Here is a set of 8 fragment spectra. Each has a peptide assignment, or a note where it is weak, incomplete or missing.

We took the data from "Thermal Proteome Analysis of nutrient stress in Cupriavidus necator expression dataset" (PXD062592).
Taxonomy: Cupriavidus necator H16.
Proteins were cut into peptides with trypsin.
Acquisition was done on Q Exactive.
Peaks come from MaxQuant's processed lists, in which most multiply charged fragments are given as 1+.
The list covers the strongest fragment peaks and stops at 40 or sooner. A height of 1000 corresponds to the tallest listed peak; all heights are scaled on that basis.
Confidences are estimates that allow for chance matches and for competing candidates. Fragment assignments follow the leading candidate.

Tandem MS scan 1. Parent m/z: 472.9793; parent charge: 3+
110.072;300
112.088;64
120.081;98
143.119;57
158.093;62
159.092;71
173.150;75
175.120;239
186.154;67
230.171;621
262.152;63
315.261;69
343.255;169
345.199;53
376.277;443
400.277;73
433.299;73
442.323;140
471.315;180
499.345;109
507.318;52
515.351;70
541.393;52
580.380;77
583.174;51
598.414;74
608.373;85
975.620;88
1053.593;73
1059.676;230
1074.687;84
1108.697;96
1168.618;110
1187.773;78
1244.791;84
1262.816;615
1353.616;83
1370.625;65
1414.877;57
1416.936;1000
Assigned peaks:
| m/z | ion |
|---|---|
| 1416.936 | precursor |
| 230.171 | whole tag |
| 376.277 | y(1) |
| 343.255 | b(1) |
| 442.323 | b(2) |
| 975.620 | y(7) |
| 1074.687 | y(8) |
| 598.414 | b(4) |
| 515.351 | y(2)-NH3 |
| 315.261 | a(1) |
| 112.088 | imm(R-NH3) |
| 541.393 | b(3) |
Possible peptides: {"[TMT6plex]-LVVGSSLRK[TMT6plex]": "firm"}

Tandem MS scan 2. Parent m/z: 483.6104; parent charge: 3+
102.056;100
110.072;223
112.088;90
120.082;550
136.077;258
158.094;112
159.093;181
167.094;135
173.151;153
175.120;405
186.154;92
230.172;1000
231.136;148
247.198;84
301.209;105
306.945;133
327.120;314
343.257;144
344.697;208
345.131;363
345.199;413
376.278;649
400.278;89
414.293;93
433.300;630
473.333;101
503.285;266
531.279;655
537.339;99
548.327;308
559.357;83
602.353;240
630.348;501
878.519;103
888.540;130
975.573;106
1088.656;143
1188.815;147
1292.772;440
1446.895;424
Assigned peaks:
| m/z | ion |
|---|---|
| 230.172 | whole tag |
| 531.279 | b(2) |
| 376.278 | y(1) |
| 433.300 | y(2) |
| 630.348 | b(3) |
| 345.199 | b(1) |
| 548.327 | y(3) |
| 503.285 | a(2) |
| 602.353 | a(3) |
| 344.697 | y(5)-H2O 2+ |
| 159.093 | imm(W) |
Possible peptides: {"[TMT6plex]-DWVLGTN[Deamidated]GK[TMT6plex]": "firm"}

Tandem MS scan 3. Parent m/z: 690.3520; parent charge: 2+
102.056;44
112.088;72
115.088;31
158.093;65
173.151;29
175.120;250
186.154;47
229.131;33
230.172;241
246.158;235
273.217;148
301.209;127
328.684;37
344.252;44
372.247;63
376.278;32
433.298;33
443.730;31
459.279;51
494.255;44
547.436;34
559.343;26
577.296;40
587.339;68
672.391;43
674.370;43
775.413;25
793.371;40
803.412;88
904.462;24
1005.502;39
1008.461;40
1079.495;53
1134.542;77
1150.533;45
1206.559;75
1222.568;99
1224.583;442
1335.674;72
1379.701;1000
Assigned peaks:
| m/z | ion |
|---|---|
| 1379.701 | precursor |
| 175.120 | y(1) |
| 230.172 | whole tag |
| 246.158 | y(2) |
| 273.217 | a(1) |
| 301.209 | b(1) |
| 803.412 | b(6) |
| 1134.542 | b(9) |
| 112.088 | imm(R-NH3) |
| 587.339 | b(4) |
| 158.093 | y(1)-NH3 |
| 372.247 | b(2) |
| 1079.495 | y(10) |
| 459.279 | b(3) |
| 344.252 | a(2) |
| 102.056 | imm(E) |
| 674.370 | b(5) |
| 1008.461 | y(9) |
| 577.296 | y(5) |
| 793.371 | y(7) |
| 1005.502 | b(8) |
| 229.131 | y(2)-NH3 |
| 559.343 | a(4) |
| 775.413 | a(6) |
| 904.462 | b(7) |
Possible peptides: {"[TMT6plex]-AASQSETTEAR": "firm"}

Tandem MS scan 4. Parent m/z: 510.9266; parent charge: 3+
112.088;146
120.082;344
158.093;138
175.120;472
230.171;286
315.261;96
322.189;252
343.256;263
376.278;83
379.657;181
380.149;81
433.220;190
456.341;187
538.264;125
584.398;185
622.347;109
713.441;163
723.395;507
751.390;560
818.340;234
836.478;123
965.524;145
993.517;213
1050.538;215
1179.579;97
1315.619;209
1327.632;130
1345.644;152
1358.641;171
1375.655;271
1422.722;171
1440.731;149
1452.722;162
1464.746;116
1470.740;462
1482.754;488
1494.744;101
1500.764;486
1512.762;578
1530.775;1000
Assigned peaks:
| m/z | ion |
|---|---|
| 1530.775 | precursor |
| 751.390 | b(4) |
| 723.395 | a(4) |
| 175.120 | y(1) |
| 120.082 | imm(F) |
| 230.171 | whole tag |
| 343.256 | b(1) |
| 322.189 | y(2) |
| 993.517 | b(6) |
| 433.220 | y(3)-H2O |
| 456.341 | b(2) |
| 584.398 | b(3) |
| 112.088 | imm(R-NH3) |
| 965.524 | a(6) |
| 158.093 | y(1)-NH3 |
| 538.264 | y(4) |
| 315.261 | a(1) |
Possible peptides: {"[TMT6plex]-IIQELESEFR, carrying a calcium ion in place of two protons (+37.947 Da) at an undetermined site": "good"}

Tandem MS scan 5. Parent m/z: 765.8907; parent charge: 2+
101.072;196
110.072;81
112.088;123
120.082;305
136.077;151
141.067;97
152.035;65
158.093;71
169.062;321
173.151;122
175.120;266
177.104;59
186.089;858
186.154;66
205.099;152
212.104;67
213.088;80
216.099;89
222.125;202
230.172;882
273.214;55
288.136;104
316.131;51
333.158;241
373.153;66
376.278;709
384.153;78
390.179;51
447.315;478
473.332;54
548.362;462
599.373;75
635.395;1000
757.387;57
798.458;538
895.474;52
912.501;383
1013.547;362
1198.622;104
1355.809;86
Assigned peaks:
| m/z | ion |
|---|---|
| 635.395 | y(4) |
| 230.172 | whole tag |
| 186.089 | b(2) |
| 376.278 | y(1) |
| 798.458 | y(5) |
| 447.315 | y(2) |
| 548.362 | y(3) |
| 912.501 | y(6) |
| 1013.547 | y(7) |
| 169.062 | b(2)-NH3 |
| 120.082 | imm(F) |
| 333.158 | b(3) |
| 101.072 | imm(Q) |
| 205.099 | int FG |
| 136.077 | imm(Y) |
| 1198.622 | y(9) |
| 216.099 | int TN |
| 158.093 | a(2) |
| 373.153 | b(4)-NH3 |
| 177.104 | int FG-CO |
| 757.387 | precursor-NH3 2+ |
| 895.474 | y(6)-NH3 |
| 316.131 | b(3)-NH3 |
| 390.179 | b(4) |
Possible peptides: {"GQFGQTNYSTAK[TMT6plex]": "firm"}

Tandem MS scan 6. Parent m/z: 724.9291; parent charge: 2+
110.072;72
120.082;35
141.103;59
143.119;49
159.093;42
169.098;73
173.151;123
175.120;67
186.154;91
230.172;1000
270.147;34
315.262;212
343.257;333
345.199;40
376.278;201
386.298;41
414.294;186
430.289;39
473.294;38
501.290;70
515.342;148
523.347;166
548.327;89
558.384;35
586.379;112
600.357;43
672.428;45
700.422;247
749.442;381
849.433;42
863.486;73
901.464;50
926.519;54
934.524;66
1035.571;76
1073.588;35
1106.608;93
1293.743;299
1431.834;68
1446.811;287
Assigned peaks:
| m/z | ion |
|---|---|
| 230.172 | whole tag |
| 749.442 | y(4) |
| 343.257 | b(1) |
| 700.422 | b(5) |
| 315.262 | a(1) |
| 376.278 | y(1) |
| 414.294 | b(2) |
| 523.347 | y(2) |
| 515.342 | b(3) |
| 586.379 | b(4) |
| 1106.608 | y(8) |
| 1035.571 | y(7) |
| 863.486 | y(5) |
| 934.524 | y(6) |
| 926.519 | b(7) |
| 672.428 | a(5) |
| 386.298 | a(2) |
| 1073.588 | b(8) |
| 558.384 | a(4) |
| 120.082 | imm(F) |
Possible peptides: {"[TMT6plex]-LATANPEFK[TMT6plex]": "firm"}

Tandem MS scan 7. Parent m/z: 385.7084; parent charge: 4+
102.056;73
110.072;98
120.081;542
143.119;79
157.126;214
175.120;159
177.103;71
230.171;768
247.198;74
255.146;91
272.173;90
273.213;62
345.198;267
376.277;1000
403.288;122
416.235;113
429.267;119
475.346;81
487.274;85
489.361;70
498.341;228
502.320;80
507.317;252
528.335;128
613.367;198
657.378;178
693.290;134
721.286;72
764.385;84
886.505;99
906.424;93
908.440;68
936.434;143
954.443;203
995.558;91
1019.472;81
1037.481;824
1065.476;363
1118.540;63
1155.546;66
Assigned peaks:
| m/z | ion |
|---|---|
| 376.277 | y(1) |
| 1037.481 | a(9) |
| 230.171 | whole tag |
| 1065.476 | b(9) |
| 345.198 | b(1) |
| 416.235 | b(2) |
| 487.274 | b(3) |
| 475.346 | y(2) |
Possible peptides: {"[TMT6plex]-DAAAPVSGEVK[TMT6plex] and a calcium ion in place of two protons (+37.947 Da), position not fixed by the fragments": "good"}

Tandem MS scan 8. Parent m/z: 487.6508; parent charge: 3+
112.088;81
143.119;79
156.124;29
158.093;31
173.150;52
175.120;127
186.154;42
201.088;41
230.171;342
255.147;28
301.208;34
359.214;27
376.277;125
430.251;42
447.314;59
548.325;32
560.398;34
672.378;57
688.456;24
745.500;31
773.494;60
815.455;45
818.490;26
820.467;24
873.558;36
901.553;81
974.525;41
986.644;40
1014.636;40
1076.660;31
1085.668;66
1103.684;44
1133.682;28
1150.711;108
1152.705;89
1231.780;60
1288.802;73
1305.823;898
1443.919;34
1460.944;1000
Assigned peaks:
| m/z | ion |
|---|---|
| 1460.944 | precursor |
| 230.171 | whole tag |
| 376.277 | y(1) |
| 901.553 | b(4) |
| 1085.668 | b(6) |
| 773.494 | b(3) |
| 447.314 | y(2) |
| 986.644 | a(5) |
| 1014.636 | b(5) |
| 873.558 | a(4) |
| 560.398 | y(3) |
| 745.500 | a(3) |
| 688.456 | y(4) |
Possible peptides: {"[TMT6plex]-GK[TMT6plex]EQLAK[TMT6plex]": "fair"}